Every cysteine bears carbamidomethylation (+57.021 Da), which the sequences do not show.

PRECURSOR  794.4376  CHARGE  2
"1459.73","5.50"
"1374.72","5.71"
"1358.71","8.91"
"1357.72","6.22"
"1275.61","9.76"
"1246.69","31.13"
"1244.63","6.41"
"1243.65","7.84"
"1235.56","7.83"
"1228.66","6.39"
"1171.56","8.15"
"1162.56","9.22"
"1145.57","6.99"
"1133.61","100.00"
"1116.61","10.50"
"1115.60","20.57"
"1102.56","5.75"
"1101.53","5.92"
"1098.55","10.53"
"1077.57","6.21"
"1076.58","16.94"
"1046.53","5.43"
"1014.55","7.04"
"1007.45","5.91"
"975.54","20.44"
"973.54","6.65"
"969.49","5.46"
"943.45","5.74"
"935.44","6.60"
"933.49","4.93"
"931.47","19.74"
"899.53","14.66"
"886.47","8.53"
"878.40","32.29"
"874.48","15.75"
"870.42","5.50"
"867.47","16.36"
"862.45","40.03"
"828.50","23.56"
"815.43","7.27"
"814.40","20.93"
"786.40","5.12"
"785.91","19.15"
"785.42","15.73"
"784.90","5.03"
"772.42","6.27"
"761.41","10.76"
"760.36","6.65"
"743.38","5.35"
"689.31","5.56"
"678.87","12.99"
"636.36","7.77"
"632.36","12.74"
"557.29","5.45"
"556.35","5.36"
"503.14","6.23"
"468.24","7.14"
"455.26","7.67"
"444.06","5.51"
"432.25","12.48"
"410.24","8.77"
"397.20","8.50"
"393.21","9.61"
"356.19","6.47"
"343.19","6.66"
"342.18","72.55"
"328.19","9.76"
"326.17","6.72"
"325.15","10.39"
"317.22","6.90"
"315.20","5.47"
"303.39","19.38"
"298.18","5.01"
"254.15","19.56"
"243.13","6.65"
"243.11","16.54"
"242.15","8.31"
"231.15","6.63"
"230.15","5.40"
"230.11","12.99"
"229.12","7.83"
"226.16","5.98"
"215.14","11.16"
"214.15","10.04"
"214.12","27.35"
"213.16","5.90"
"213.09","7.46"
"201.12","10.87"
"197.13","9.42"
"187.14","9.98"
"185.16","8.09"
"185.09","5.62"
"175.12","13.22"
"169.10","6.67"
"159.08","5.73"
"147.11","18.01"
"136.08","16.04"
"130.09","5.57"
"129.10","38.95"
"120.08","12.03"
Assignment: VNQIGTITESIDAVK
Assignment confidence: confident, 99%
Also possible: none
Modified residues: none
Chemical formula: C68H118N18O25
Theoretical neutral mass: 1586.8516 Da
Matched intensity: 41%
Bonds covered: 11 of 14
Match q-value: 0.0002
Precursor neutral mass: 1586.861 Da
Fragment assignments: 129.10 (y_1-H2O), 130.09 (y_1-NH3), 147.11 (y_1), 214.12 (b_2), 317.22 (y_3), 325.15 (b_3-NH3), 342.18 (b_3), 356.19 (int(NQI)), 432.25 (y_4), 455.26 (b_4), 632.36 (y_6), 678.87 (y_13-H2O^2+), 761.41 (y_7), 785.91 (precursor-NH3^2+), 862.45 (y_8), 975.54 (y_9), 1076.58 (y_10), 1115.60 (y_11-H2O), 1133.61 (y_11), 1246.69 (y_12), 1357.72 (y_13-NH3)

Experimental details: The digestion used trypsin. Spectra were acquired by HCD fragmentation.